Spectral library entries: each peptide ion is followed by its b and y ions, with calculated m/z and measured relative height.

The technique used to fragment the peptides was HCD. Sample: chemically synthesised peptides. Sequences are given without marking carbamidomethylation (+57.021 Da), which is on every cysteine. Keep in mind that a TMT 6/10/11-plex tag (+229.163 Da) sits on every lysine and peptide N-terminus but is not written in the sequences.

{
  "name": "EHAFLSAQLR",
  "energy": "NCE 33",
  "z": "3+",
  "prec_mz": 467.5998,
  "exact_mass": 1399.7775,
  "peaks": [[175.119, 13, "y1"], [248.639, 100, "b2++"], [284.158, 85, "b3++"], [288.203, 4, "y2"], [357.692, 35, "b4++"], [359.213, 22, "b1"], [414.234, 4, "b5++"], [416.262, 9, "y3"], [457.750, 3, "b6++"], [487.299, 21, "y4"], [496.272, 65, "b2"], [557.298, 3, "b8++"], [567.309, 57, "b3"], [574.331, 88, "y5"], [687.415, 41, "y6"], [714.377, 13, "b4"], [834.483, 15, "y7"], [905.520, 2, "y8"]]
}

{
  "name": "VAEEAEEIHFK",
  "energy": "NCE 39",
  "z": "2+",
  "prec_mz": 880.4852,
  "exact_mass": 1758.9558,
  "peaks": [[329.239, 63, "b1"], [376.276, 100, "y1"], [400.276, 30, "b2"], [523.344, 87, "y2"], [529.318, 40, "b3"], [619.317, 9, "b9++"], [658.361, 40, "b4"], [660.403, 75, "y3"], [729.398, 25, "b5"], [773.487, 18, "y4"], [858.441, 42, "b6"], [902.530, 12, "y5"], [987.483, 100, "b7"], [1031.572, 10, "y6"], [1100.567, 46, "b8"], [1102.609, 14, "y7"], [1231.652, 12, "y8"], [1237.626, 23, "b9"], [1384.695, 12, "b10"], [1431.732, 18, "y10"]]
}

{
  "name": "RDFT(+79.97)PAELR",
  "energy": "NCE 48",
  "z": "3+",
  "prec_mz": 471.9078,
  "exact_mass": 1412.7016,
  "peaks": [[175.119, 73, "y1"], [193.639, 29, "b1++"], [251.153, 100, "b2++"], [288.203, 70, "y2"], [293.171, 2, "y5++"], [324.687, 11, "b3++"], [386.271, 6, "b1"], [417.246, 7, "y3"], [488.283, 21, "y4"], [501.298, 9, "b2"], [585.336, 26, "y5"], [648.367, 2, "b3"]]
}

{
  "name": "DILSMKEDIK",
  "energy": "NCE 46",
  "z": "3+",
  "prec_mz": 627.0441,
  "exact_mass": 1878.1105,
  "peaks": [[345.197, 100, "b1"], [376.276, 28, "y1"], [458.281, 37, "b2"], [489.360, 35, "y2"], [545.847, 1, "y5++"], [571.365, 26, "b3"], [573.852, 2, "b6++"], [604.387, 8, "y3"], [611.367, 1, "y6++"], [638.373, 2, "b7++"], [658.397, 23, "b4"], [695.886, 9, "b8++"], [711.426, 1, "y8++"], [733.429, 8, "y4"], [767.968, 1, "y9++"], [789.438, 6, "b5"]]
}

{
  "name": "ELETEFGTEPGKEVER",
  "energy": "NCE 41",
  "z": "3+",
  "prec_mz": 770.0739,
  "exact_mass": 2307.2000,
  "peaks": [[175.119, 89, "y1"], [304.162, 9, "y2"], [359.213, 100, "b1"], [403.230, 28, "y3"], [472.297, 49, "b2"], [473.780, 2, "y6++"], [522.306, 78, "y7++"], [532.273, 10, "y4"], [586.827, 5, "y8++"], [601.339, 78, "b3"], [637.351, 3, "y9++"], [665.862, 6, "y10++"], [702.387, 43, "b4"], [739.396, 12, "y11++"], [803.917, 3, "y12++"], [831.430, 86, "b5"], [854.441, 7, "y13++"], [888.975, 2, "b12++"], [918.962, 3, "y14++"], [946.552, 7, "y6"], [953.496, 4, "b13++"], [975.505, 4, "y15++"], [978.498, 15, "b6"], [1035.520, 17, "b7"], [1043.605, 50, "y7"], [1067.551, 5, "b15++"], [1136.567, 7, "b8"], [1172.647, 5, "y8"], [1265.610, 7, "b9"], [1273.695, 4, "y9"], [1330.716, 13, "y10"], [1477.785, 7, "y11"], [1606.827, 2, "y12"], [1707.875, 2, "y13"]]
}

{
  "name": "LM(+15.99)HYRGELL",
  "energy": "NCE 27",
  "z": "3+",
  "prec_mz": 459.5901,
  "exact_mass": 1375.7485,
  "peaks": [[132.102, 33, "y1"], [245.186, 6, "y2"], [314.178, 5, "b3++"], [343.254, 4, "b1"], [444.240, 2, "y7++"], [473.760, 2, "b5++"], [490.290, 4, "b2"], [502.271, 1, "b6++"], [566.792, 100, "b7++"], [587.351, 4, "y5"], [623.334, 72, "b8++"], [627.349, 1, "b3"], [750.414, 7, "y6"], [887.473, 2, "y7"]]
}

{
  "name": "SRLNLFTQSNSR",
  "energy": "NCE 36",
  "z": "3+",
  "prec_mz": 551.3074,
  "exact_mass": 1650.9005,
  "peaks": [[175.119, 64, "y1"], [237.155, 20, "b2++"], [262.151, 10, "y2"], [293.697, 3, "b3++"], [296.146, 2, "y5++"], [317.202, 4, "b1"], [346.670, 4, "y6++"], [350.719, 23, "b4++"], [376.194, 10, "y3"], [407.261, 15, "b5++"], [463.226, 41, "y4"], [480.795, 29, "b6++"], [531.319, 26, "b7++"], [591.284, 46, "y5"], [595.348, 47, "b8++"], [638.864, 32, "b9++"], [692.332, 100, "y6"], [695.886, 31, "b10++"], [700.430, 7, "b4"], [739.402, 30, "b11++"], [813.514, 6, "b5"], [839.401, 62, "y7"], [952.485, 15, "y8"], [960.583, 7, "b6"], [1061.630, 4, "b7"], [1066.528, 11, "y9"], [1179.612, 8, "y10"]]
}